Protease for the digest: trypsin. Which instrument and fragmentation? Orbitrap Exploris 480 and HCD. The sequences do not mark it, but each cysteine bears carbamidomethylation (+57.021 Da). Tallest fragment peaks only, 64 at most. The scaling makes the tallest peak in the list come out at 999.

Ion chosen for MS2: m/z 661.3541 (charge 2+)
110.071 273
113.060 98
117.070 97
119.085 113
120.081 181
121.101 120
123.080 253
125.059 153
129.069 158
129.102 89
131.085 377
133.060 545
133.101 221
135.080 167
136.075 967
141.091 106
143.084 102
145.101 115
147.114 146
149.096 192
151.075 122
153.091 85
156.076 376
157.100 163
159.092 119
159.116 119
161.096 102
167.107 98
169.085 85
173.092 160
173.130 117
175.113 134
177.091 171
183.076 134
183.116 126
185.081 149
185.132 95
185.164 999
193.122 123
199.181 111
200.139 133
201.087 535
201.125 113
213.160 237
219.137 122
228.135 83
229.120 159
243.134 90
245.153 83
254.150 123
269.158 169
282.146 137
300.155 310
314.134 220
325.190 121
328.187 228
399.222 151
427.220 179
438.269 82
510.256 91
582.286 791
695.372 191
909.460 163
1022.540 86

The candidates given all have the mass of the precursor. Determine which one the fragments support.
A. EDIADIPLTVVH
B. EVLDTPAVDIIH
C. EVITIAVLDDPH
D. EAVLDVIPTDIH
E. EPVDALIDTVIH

EAVLDVIPTDIH, candidate D. Ion matches (b and y): 1 for A, 3 for B, 2 for C, 8 for D and 2 for E.

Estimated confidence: 99%
Matched peaks:
imm(H)	110.071
y1	156.076
a2	173.092
b2-H2O	183.076
b2	201.087
y2	269.158
b3-H2O	282.146
b3	300.155
internal-PTD	314.134
internal-VLD	328.187
internal-AVLD	399.222
internal-IPTD	427.220
b5-H2O	510.256
y5	582.286
y6	695.372
y8	909.460
y9	1022.540